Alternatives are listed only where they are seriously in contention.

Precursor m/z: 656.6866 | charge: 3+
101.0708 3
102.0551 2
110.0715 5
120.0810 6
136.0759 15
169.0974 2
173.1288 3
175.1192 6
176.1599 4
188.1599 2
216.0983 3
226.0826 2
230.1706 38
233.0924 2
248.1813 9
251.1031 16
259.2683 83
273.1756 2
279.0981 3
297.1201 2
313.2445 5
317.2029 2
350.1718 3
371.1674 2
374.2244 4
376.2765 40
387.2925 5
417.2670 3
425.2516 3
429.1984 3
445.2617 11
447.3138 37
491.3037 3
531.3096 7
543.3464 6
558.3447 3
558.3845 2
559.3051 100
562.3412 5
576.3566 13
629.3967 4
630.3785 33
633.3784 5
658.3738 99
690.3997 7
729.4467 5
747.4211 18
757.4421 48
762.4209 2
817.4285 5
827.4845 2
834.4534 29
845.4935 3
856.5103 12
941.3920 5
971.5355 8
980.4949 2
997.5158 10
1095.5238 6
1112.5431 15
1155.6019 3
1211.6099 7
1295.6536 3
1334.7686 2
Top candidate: [TMT6plex]-SGANVVVN[Deamidated]YSGNEAK[TMT6plex]
Match probability: 99%
PTMs: a TMT 6/10/11-plex tag on the N-terminus, deamidation on N8 and a TMT 6/10/11-plex tag on K15
Molecular formula: C79[13C]8H140N20[15N]2O29
Monoisotopic mass: 1967.0366 Da
Precursor error: +0.7 ppm
Matched intensity: 75%
Bond coverage: 14 of 14
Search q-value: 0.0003
Source protein: 3-oxoacyl-[acyl-carrier-protein] reductase FabG (fabG, P51831)
Location: 27-41
Matched peaks: {"E immonium": 102.0551, "Y immonium": 136.0759, "cleaved tag": 230.1706, "internal-YS-H2O": 233.0924, "internal-YS": 251.1031, "internal-N[Deamidated]Y": 279.0981, "b1": 317.2029, "b2": 374.2244, "y1": 376.2765, "a3": 417.2670, "b3": 445.2617, "y2": 447.3138, "a4": 531.3096, "y3-H2O": 558.3447, "b4": 559.3051, "y3": 576.3566, "a5": 630.3785, "b5": 658.3738, "y4": 690.3997, "a6": 729.4467, "y5": 747.4211, "b6": 757.4421, "y6-NH3": 817.4285, "y6": 834.4534, "b7": 856.5103, "b8": 971.5355, "y7-NH3": 980.4949, "y7": 997.5158, "y8-NH3": 1095.5238, "y8": 1112.5431, "y9": 1211.6099}

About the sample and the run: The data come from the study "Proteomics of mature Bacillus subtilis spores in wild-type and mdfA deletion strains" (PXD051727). This one is from Bacillus subtilis PY79. The sample: strain: PY79; material: mature spores; extract: high pH reversed-phase peptide fraction; fraction: 2. The digesting enzyme was trypsin. Which instrument? Orbitrap Fusion.